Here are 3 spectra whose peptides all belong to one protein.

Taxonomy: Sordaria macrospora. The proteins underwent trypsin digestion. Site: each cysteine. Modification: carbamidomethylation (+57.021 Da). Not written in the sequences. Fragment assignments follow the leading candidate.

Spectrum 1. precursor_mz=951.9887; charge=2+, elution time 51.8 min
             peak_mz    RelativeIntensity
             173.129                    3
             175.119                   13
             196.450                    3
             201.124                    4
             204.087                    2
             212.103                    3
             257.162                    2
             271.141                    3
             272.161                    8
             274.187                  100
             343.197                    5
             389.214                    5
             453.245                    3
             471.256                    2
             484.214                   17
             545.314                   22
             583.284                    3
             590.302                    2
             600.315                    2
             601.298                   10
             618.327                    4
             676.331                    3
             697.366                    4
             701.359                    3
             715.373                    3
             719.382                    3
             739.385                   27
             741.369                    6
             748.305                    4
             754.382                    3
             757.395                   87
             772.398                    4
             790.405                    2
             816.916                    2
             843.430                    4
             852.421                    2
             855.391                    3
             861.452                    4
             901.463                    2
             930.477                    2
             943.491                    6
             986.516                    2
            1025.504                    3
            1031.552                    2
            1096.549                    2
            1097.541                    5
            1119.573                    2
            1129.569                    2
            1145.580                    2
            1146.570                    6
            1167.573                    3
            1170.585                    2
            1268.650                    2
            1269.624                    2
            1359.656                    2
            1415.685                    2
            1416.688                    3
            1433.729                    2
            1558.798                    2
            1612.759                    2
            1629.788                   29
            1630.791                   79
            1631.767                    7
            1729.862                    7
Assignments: 175.119 (y1), 274.187 (y2), 389.214 (y3), 545.314 (y4), 757.395 (y6), 201.124 (b2), 272.161 (b3), 343.197 (b4), 471.256 (b5), 618.327 (b6), 719.382 (b7), 790.405 (b8), 861.452 (b9), 1031.552 (b11), 1146.570 (b12), 1629.788 (b16), 257.162 (y2-NH3), 739.385 (y6-H2O), 855.391 (y7-NH3), 1025.504 (y9-NH3), 1096.549 (y10-NH3), 1167.573 (y11-NH3), 1415.685 (y13-NH3), 453.245 (b5-H2O), 600.315 (b6-H2O), 601.298 (b6-NH3), 701.359 (b7-H2O), 772.398 (b8-H2O), 843.430 (b9-H2O), 1129.569 (b12-NH3), 1612.759 (b16-NH3), 173.129 (a2), 271.141 (internal AAQ), 484.214 (internal DPDR), 583.284 (internal PDRDV), 1416.688 (y13-NH3 M+1)
Best candidate: SIAAQFTAAGLDPDRDVR
Estimated confidence: secure, 99%
Competing matches: none

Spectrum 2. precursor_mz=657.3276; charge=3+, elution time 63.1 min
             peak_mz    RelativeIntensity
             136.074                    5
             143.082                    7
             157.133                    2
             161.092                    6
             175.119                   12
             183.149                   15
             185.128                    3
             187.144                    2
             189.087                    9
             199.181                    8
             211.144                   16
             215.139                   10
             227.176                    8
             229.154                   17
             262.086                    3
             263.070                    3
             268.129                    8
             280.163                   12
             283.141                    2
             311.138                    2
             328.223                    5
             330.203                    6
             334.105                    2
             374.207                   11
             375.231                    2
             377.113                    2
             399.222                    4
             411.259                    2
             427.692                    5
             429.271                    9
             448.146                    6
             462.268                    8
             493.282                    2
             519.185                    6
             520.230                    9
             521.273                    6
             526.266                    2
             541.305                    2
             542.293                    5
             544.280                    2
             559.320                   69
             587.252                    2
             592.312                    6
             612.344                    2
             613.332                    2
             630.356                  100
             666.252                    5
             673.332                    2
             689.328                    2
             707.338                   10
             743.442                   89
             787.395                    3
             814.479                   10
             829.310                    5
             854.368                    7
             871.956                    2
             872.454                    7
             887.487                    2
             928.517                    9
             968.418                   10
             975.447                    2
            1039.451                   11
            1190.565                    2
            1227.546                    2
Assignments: 175.119 (y1), 375.231 (y3), 462.268 (y4), 559.320 (y5), 280.163 (y5++), 630.356 (y6), 743.442 (y7), 814.479 (y8), 928.517 (y9), 1190.565 (y11), 189.087 (b2), 399.222 (b4), 1227.546 (b11), 541.305 (y5-H2O), 542.293 (y5-NH3), 612.344 (y6-H2O), 613.332 (y6-NH3), 268.129 (b3-H2O), 544.280 (b5-H2O), 161.092 (a2), 157.133 (internal AI-CO), 183.149 (internal PL-CO), 185.128 (internal AI), 211.144 (internal PL), 262.086 (internal M(+15.99)N), 263.070 (internal DM(+15.99)), 283.141 (internal YF-CO), 311.138 (internal YF), 334.105 (internal ADM(+15.99)), 374.207 (internal PLY), 377.113 (internal DM(+15.99)N), 448.146 (internal ADM(+15.99)N), 521.273 (internal PLYF), 592.312 (internal PLYFA), 707.338 (internal PLYFAD), 136.074 (immonium Y)
Best candidate: STPLYFADM(+15.99)NAIAPSTVR
Estimated confidence: secure, 99%
Competing matches: none

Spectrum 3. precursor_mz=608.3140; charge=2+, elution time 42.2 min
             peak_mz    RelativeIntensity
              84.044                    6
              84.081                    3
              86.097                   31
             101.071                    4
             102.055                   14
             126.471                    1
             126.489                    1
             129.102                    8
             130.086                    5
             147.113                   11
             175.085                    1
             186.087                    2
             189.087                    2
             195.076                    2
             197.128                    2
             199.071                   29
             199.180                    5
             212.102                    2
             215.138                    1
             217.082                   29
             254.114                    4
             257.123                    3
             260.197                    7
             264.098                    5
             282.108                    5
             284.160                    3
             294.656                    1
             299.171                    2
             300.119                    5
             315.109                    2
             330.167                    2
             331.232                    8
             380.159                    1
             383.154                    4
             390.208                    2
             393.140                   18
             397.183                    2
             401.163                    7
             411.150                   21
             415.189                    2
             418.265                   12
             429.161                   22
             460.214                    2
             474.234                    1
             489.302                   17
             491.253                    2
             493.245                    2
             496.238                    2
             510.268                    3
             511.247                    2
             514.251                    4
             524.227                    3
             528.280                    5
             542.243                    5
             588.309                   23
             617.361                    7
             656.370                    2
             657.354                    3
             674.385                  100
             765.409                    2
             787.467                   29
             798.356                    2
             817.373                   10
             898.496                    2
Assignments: 147.113 (y1), 260.197 (y2), 331.232 (y3), 418.265 (y4), 489.302 (y5), 617.361 (y6), 674.385 (y7), 787.467 (y8), 300.119 (b3), 429.161 (b4), 542.243 (b5), 798.356 (b8), 129.102 (y1-H2O), 130.086 (y1-NH3), 656.370 (y7-H2O), 657.354 (y7-NH3), 898.496 (y9-H2O), 195.076 (b2-H2O), 282.108 (b3-H2O), 411.150 (b4-H2O), 84.044 (a1), 514.251 (a5), 186.087 (internal GQ), 189.087 (internal TS), 199.071 (internal SE-H2O), 217.082 (internal SE), 257.123 (internal GQA), 299.171 (internal IGQ), 330.167 (internal SEI), 84.081 (immonium K-NH3), 86.097 (immonium L/I), 101.071 (immonium Q), 102.055 (immonium E)
Best candidate: (-17.03)-QTSEIGQASALK
Estimated confidence: secure, 99%
Competing matches: none

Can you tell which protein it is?
6-phosphogluconate dehydrogenase C-terminal domain-like protein (SMACR_00365, A0A8S8ZJG6).

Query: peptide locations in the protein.
STPLYFADMNAIAPSTVR (101-118), SIAAQFTAAGLDPDRDVR (119-136), QTSEIGQASALK (271-282).

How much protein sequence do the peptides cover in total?
Coverage: 48 of 425 residues, 11%.